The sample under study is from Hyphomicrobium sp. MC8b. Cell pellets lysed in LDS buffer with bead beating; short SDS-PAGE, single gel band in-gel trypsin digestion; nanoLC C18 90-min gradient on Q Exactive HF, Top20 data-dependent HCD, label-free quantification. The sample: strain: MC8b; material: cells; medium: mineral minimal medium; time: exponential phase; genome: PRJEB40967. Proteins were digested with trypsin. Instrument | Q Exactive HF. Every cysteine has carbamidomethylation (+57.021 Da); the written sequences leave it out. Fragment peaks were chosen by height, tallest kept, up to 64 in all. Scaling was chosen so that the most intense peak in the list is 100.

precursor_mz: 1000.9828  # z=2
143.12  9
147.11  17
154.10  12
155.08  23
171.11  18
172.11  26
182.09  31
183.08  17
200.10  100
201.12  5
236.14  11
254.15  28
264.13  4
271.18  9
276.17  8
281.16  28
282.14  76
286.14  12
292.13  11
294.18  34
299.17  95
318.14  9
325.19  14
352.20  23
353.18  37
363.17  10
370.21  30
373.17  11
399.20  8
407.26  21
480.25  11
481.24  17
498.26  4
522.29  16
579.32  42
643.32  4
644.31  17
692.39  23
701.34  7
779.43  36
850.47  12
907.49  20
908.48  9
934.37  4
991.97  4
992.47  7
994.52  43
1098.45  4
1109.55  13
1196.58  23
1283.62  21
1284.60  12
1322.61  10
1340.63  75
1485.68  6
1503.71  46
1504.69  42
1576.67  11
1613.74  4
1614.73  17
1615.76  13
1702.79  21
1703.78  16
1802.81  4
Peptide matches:
  QAVAQYGSSDSGASLGDIFK [99%]
Modifications: none
Molecular formula: C86H133N23O32
Theoretical neutral mass: 1999.9487 Da
Bonds covered: 18 of 19
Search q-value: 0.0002
Protein: 30S ribosomal protein S1 (rpsA, N0B8L6)
Residues the ladder does not order: Q1-A2
Ion assignments: 143.12 [int. AV-CO], 147.11 [y(1)], 171.11 [int. AV], 172.11 [a(2)], 182.09 [b(2)-H2O], 183.08 [b(2)-NH3], 200.10 [b(2)], 201.12 [int. SL], 264.13 [int. QY-CO], 271.18 [a(3)], 276.17 [y(2)-H2O], 281.16 [b(3)-H2O], 282.14 [b(3)-NH3], 286.14 [int. LGD], 292.13 [int. QY], 294.18 [y(2)], 299.17 [b(3)], 352.20 [b(4)-H2O], 353.18 [b(4)-NH3], 363.17 [int. AQY], 370.21 [b(4)], 373.17 [int. SLGD], 407.26 [y(3)], 480.25 [b(5)-H2O], 481.24 [b(5)-NH3], 498.26 [b(5)], 522.29 [y(4)], 579.32 [y(5)], 643.32 [b(6)-H2O], 644.31 [b(6)-NH3], 692.39 [y(6)], 779.43 [y(7)], 850.47 [y(8)], 907.49 [y(9)], 991.97 [precursor-H2O²⁺], 992.47 [precursor-NH3²⁺], 994.52 [y(10)], 1109.55 [y(11)], 1196.58 [y(12)], 1283.62 [y(13)], 1322.61 [y(14)-H2O], 1340.63 [y(14)], 1485.68 [y(15)-H2O], 1503.71 [y(15)], 1576.67 [b(17)-H2O], 1613.74 [y(16)-H2O], 1614.73 [y(16)-NH3], 1702.79 [y(17)]